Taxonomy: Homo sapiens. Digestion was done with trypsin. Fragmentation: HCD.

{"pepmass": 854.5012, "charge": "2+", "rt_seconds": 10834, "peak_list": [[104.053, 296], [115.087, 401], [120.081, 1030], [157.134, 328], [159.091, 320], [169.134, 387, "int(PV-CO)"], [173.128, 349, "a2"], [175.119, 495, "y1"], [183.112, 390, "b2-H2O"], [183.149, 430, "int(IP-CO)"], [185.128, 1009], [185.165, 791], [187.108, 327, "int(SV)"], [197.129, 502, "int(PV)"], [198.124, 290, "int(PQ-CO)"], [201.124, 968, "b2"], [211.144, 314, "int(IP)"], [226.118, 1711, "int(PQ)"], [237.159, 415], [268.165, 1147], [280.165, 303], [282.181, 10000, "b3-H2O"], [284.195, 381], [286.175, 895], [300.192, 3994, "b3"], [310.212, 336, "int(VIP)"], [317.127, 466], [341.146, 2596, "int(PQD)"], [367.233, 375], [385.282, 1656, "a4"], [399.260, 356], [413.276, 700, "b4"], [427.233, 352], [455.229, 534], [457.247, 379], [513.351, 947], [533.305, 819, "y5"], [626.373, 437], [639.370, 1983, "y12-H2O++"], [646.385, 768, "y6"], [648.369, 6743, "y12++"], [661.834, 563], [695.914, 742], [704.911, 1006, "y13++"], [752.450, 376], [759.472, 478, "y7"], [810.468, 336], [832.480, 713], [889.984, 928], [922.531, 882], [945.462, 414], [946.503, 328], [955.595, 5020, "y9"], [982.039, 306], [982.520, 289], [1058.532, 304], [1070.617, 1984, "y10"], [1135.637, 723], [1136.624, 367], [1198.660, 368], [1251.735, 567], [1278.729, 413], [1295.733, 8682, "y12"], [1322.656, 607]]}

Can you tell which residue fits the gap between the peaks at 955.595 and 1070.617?
The observed gap, 115.022, agrees with the residue mass of aspartate (D), 115.027.

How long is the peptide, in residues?
Number of residues: 16.

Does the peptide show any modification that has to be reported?
No modification to report.

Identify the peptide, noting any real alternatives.
LSVIPQDPVLLSGTIR
Assignment confidence: firm

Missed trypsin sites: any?
No missed sites.